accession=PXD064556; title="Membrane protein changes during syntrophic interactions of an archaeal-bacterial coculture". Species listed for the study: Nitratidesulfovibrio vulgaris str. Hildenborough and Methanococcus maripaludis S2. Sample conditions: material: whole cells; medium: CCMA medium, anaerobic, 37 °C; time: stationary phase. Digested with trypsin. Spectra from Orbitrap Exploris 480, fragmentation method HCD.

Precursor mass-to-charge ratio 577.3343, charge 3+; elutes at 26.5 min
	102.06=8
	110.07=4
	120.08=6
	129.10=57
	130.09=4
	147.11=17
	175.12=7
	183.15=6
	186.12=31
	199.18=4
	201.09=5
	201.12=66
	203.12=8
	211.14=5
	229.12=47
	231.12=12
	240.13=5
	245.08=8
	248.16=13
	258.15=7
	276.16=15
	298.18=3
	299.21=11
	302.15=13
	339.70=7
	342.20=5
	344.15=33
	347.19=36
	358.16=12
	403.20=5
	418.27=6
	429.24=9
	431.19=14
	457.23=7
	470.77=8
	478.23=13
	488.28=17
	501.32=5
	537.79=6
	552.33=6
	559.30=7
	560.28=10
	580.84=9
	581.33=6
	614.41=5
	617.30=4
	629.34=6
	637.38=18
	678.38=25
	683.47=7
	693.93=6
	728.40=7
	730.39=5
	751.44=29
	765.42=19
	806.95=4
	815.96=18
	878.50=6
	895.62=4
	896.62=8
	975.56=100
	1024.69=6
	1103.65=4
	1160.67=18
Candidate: VEDIIGKPLSPYAVTK
How sure: 99%
Backbone bonds with an ion: 14 of 15
Precursor neutral mass: 1728.981 Da
Peak identities: imm. E 102.06, y1-H2O 129.10, y1-NH3 130.09, y1 147.11, internal PL-CO 183.15, internal GK 186.12, a2 201.12, internal PL 211.14, b2 229.12, internal ED 245.08, y2 248.16, internal PLS 298.18, internal IGK 299.21, y6^2 339.70, internal DII 342.20, b3 344.15, internal EDI 358.16, y4 418.27, a4 429.24, b4 457.23, y9^2 488.28, y10^2 552.33, y11^2 580.84, y5 581.33, internal PLSPYA 629.34, y12^2 637.38, y6 678.38, y13^2 693.93, y14^2 751.44, y7 765.42, y15-H2O^2 806.95, y15^2 815.96, y8 878.50, y9 975.56, y10 1103.65, y11 1160.67